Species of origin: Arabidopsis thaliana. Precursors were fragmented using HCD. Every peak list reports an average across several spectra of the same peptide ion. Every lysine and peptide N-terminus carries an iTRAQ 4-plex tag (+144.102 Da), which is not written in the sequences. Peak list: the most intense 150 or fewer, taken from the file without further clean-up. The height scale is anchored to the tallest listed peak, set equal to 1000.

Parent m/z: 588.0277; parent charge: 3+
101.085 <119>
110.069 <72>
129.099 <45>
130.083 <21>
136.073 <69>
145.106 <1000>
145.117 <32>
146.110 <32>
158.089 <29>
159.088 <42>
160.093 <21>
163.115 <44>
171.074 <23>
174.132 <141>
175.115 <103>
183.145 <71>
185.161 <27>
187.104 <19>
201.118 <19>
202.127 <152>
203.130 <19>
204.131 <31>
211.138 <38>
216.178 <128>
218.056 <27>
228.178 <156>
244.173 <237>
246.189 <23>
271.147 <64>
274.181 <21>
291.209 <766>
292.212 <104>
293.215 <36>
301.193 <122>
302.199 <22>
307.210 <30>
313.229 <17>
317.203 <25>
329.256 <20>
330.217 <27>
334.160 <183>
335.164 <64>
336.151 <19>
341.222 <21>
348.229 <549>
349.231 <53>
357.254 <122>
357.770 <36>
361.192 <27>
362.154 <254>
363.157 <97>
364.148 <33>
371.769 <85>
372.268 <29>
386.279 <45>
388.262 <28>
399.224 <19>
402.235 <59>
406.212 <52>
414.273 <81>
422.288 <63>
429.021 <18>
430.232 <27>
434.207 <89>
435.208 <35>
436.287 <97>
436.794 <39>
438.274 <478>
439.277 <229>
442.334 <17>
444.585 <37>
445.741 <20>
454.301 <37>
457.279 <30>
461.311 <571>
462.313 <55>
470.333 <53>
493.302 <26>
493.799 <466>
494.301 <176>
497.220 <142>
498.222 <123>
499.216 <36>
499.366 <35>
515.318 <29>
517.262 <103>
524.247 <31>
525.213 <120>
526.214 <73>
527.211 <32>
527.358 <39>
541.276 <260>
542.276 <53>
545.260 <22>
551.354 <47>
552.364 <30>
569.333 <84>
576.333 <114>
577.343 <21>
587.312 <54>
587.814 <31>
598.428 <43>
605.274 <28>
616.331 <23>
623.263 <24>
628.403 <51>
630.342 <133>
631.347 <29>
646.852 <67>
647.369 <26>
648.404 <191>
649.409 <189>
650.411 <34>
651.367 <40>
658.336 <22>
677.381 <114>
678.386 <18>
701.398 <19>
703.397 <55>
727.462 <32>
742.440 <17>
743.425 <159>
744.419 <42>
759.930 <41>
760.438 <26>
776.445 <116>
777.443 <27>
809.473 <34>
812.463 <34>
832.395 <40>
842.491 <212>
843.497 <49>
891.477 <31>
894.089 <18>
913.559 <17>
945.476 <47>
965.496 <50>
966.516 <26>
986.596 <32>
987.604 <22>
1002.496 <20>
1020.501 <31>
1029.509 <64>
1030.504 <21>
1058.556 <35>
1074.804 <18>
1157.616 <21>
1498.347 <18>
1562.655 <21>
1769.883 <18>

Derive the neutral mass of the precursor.
1761.061 Da, found by subtracting 1.00728 from the m/z and multiplying the difference by 3.

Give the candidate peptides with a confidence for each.
1) VILKEDVTDLGK, almost certain

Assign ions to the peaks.
y1 +K = 291.209, y2 +G = 348.229, y3 +L = 461.311, y4 +D = 576.333, y5 +T = 677.381, y6 +V = 776.445, y7 +D = 891.477, y8 +E = 1020.501, y9++ +K = 646.852, y10++ +L = 703.397, y11++ +I = 759.930, b1 +V = 244.173, b2 +I = 357.254, b3 +L = 470.333, b4++ +K = 371.769, b5++ +E = 436.287, b6 +D = 986.596, b6++ = 493.799, b9++ +VTD = 651.367, y1-NH3 = 274.181, y2-H2O = 330.217, y8-H2O = 1002.496, a1 = 216.178, a2 = 329.256, internal-ILK = 499.366, internal-LKE = 515.318, internal-KED = 517.262, internal-KEDV = 616.331, internal-ILKE = 628.403, internal-LKED = 630.342, whole tag = 145.106, whole tag M+1 = 146.110, y1 M+1 = 292.212, y1 M+2 = 293.215, y2 M+1 = 349.231, b4++ M+1 = 372.268, b5++ M+1 = 436.794, y3 M+1 = 462.313, b6++ M+1 = 494.301, y4 M+1 = 577.343, internal-LKED M+1 = 631.347, y5 M+1 = 678.386, y11++ M+1 = 760.438, y6 M+1 = 777.443, b6 M+1 = 987.604

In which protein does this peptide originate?
Large ribosomal subunit protein bL9c (RPL9, P25864), residues 52 to 63.

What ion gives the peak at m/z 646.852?
m/z 646.852 corresponds to y9++, i.e. the last 9 residues (KEDVTDLGK), charge 2+.

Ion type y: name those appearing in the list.
y1, y2, y3, y4, y5, y6, y7, y8, y9, y10 and y11.

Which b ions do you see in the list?
b1, b2, b3, b4, b5, b6 and b9.